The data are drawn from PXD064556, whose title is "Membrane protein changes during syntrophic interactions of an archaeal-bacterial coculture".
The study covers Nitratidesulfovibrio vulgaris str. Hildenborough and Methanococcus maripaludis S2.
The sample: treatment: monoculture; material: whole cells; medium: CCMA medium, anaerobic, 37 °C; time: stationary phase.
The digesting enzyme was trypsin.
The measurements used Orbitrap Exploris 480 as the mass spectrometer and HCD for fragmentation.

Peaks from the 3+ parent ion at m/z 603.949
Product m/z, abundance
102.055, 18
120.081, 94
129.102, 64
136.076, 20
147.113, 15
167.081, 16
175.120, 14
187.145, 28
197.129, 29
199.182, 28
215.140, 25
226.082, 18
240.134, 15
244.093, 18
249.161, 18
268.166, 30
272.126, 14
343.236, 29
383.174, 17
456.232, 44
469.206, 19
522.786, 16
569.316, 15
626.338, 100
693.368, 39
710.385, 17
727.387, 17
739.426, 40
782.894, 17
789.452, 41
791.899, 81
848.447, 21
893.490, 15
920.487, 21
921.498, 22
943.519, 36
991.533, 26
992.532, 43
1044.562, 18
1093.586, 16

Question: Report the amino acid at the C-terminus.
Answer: R = arginine.

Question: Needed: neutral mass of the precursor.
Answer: 1808.825 Da [(m/z − 1.00728) × 3].

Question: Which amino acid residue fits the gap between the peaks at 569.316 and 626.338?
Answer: Observed 57.022, residue mass 57.021, matched to glycine (G).

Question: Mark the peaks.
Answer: 626.338 y6; 120.081 immonium F; 456.232 y4; 739.426 y7; 943.519 y9; 226.082 b2-H2O; 102.055 a1; 1044.562 y10; 244.093 b2; 522.786 y10++; 569.316 y5; 175.120 y1

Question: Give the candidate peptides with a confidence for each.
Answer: ENFEDMTGFIGIGHSR (confidence 0.99)

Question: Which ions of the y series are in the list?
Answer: y1, y4, y5, y6, y7, y9 and y10.

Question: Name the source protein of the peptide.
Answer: Glutamine--fructose-6-phosphate aminotransferase [isomerizing] (glmS, Q6LWM9, Methanococcus maripaludis), residues 57 to 72.

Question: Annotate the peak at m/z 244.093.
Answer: The annotation at m/z 244.093 is b2, which stands for the first 2 residues (EN), charge 1+.

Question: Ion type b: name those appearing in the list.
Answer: b2.